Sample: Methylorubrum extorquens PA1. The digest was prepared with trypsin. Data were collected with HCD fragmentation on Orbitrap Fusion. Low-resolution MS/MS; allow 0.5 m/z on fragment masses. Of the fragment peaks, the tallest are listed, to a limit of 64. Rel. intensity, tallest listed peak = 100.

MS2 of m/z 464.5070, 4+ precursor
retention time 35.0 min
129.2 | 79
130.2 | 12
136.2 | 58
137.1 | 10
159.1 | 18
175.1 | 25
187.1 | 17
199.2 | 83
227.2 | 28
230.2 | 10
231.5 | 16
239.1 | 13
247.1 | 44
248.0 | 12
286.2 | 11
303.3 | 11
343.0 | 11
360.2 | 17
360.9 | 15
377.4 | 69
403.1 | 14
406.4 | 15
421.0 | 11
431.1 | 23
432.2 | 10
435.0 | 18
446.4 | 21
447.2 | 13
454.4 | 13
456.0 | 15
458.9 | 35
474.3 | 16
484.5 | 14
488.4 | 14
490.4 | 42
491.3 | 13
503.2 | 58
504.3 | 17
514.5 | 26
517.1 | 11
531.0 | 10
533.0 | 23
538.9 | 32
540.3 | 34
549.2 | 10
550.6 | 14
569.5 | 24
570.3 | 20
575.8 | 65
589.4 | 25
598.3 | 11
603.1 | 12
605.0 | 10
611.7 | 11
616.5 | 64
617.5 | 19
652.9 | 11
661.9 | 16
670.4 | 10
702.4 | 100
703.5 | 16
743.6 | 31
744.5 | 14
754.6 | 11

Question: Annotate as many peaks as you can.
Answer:
y1 +R: 175.1
y2 +Q: 303.3
y4 +SI: 503.2
y5 +L: 616.5
y8^2 +ATK: 458.9
y10^2 +YE: 605.0
y11^2 +N: 661.9
y12^2 +Y: 743.6
y13^3 +K: 538.9
y5-18: 598.3
imm(Y): 136.2
y4 isotope: 504.3
y5 isotope: 617.5

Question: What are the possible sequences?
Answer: IQKYNYEATKLSIQR
Assignment confidence: almost certain, 99%

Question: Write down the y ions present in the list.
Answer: y1, y2, y4, y5, y8, y10, y11, y12 and y13.

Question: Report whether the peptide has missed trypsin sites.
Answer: 2 altogether: after K3 and K10.